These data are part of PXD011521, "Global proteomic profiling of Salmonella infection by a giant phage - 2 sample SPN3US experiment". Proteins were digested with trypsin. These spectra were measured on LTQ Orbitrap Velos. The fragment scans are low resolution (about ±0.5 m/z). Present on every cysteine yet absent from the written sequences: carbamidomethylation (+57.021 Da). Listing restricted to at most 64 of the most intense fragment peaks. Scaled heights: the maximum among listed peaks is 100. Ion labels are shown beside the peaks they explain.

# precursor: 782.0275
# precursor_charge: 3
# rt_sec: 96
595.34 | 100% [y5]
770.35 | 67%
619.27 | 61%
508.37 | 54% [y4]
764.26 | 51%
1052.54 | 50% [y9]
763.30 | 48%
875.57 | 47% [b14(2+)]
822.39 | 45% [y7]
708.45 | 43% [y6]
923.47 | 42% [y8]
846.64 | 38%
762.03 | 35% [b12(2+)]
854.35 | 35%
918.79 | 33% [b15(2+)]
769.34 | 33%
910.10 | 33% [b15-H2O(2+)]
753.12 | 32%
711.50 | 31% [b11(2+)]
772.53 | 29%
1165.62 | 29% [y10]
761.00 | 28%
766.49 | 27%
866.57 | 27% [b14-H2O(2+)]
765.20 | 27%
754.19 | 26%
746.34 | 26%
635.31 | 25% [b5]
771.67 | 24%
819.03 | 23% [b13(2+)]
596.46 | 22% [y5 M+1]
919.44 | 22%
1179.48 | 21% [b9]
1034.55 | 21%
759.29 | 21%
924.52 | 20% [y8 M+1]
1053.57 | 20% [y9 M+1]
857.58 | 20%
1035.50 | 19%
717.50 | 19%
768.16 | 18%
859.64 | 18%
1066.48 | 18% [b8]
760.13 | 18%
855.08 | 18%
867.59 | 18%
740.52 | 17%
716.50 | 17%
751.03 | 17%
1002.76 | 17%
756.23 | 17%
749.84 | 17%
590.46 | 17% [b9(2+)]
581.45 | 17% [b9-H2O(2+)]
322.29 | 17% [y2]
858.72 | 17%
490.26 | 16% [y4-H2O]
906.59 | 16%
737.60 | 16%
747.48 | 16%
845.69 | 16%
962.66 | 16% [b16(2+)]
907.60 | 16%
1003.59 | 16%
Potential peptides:
1. M[Oxidation]KDDEW[Oxidation]NDIIETNLSSVFR (fair, 70%)
2. something else (speculative, 30%)